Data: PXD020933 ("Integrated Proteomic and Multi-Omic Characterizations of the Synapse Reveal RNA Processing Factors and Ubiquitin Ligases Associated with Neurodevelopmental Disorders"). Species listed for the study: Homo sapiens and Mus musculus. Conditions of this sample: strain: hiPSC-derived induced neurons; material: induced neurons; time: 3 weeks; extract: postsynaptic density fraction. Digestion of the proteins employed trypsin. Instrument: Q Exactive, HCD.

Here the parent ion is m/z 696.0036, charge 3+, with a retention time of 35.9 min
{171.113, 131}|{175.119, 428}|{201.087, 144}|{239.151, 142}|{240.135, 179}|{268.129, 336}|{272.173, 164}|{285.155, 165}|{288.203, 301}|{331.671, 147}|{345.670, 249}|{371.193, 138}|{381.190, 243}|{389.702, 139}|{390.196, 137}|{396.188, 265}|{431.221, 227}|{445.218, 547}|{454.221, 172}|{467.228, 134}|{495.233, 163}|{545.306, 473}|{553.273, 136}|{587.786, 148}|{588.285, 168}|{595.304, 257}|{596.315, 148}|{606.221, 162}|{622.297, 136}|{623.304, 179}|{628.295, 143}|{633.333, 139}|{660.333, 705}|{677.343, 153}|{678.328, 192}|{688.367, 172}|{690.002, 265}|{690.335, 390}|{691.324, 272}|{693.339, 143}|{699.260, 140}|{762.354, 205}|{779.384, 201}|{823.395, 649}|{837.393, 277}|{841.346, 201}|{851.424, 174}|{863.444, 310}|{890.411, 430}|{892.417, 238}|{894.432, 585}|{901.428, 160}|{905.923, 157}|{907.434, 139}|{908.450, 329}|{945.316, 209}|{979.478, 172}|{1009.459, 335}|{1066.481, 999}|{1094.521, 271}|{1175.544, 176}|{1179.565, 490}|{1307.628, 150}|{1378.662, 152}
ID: QK[Formyl]QASHAQLGDAYDQEIR - leaning; alternatively [Formyl]-QKQASHAQLGDAYDQEIR - doubtful
Localization is not certain.
Neutral mass: 2084.989 Da
Peaks accounted for (best match):
171.11	int LG
175.12	y1
268.13	b2-NH3
285.16	b2
288.20	y2
345.67	b6-H2O++
371.19	int QEI
381.19	b7-H2O++
390.20	b7++
396.19	b3-NH3
445.22	b8-H2O++
454.22	b8++
467.23	b4-NH3
545.31	y4
553.27	b5-H2O
587.79	b11-H2O++
588.29	b11-H2O++ isotope
623.30	b12-H2O++
660.33	y5
690.00	parent-H2O+++
690.34	parent-NH3+++
762.35	b7-NH3
779.38	b7
823.40	y6
837.39	y15++
890.41	b8-NH3
892.42	y16-H2O++
894.43	y7
901.43	y16++
907.43	b8
979.48	y17++
1009.46	y8
1066.48	y9
1175.54	b11-NH3
1179.57	y10
1307.63	y11
1378.66	y12